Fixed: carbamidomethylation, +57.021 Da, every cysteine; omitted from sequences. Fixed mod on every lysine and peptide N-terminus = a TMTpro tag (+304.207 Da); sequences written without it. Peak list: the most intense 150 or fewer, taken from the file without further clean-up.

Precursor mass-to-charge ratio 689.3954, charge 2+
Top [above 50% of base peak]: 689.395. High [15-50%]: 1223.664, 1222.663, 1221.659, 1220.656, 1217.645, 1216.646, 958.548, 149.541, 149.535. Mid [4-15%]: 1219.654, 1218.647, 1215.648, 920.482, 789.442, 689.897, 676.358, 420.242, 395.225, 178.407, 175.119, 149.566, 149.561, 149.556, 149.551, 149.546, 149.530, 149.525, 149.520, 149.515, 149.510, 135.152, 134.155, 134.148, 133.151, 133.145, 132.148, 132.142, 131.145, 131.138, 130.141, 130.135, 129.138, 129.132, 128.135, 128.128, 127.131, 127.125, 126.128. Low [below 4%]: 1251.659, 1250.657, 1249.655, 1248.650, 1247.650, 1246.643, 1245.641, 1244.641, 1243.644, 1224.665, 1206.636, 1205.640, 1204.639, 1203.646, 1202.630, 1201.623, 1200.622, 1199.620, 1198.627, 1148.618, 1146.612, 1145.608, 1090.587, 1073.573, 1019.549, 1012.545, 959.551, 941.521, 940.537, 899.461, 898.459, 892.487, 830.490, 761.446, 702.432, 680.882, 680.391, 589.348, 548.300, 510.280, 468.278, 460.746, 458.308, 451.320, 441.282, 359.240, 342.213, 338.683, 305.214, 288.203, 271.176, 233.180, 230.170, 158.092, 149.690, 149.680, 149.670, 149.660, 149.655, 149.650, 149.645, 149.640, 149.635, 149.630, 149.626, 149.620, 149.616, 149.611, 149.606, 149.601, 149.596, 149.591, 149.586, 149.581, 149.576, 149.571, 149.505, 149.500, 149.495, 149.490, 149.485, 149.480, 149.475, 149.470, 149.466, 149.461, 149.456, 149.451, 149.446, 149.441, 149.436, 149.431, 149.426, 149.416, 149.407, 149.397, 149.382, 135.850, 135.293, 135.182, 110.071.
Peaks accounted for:
ion	m/z
y1	175.119
y2	288.203
y3	359.240
y4	458.308
y5	589.348
y6	702.432
y7	830.490
y8	958.548
b1	420.242
b2	548.300
b3	676.358
b4	789.442
b5	920.482
b6	1019.549
b7	1090.587
y1-NH3	158.092
y2-NH3	271.176
y3-NH3	342.213
y4-NH3	441.282
y8-NH3	941.521
a4	761.446
a5	892.487
precursor-H2O^2	680.391
precursor-NH3^2	680.882
precursor^2	689.395
cleaved tag	305.214
reporter	126.128
reporter	127.125
reporter	127.131
reporter	128.128
reporter	128.135
reporter	129.132
reporter	129.138
reporter	130.135
reporter	130.141
reporter	131.138
reporter	131.145
reporter	132.142
reporter	132.148
reporter	133.145
reporter	133.151
reporter	134.148
reporter	134.155
reporter	135.152
precursor^2 M+1	689.897
y8 M+1	959.551
Peptide call: DQQLMVALR - confident
Chemical formula: C53[13C]7H105N15[15N]2O17S
Theoretical neutral mass: 1376.7771 Da
Cleavages seen: 8 of 8
Species: Homo sapiens
Neutral mass: 1376.776 Da
Order taken from the database: none

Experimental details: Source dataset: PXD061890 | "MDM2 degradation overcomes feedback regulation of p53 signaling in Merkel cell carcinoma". This sample is of Homo sapiens origin. Proteolysis: trypsin. The measurements used Orbitrap Fusion Lumos as the mass spectrometer and HCD for fragmentation.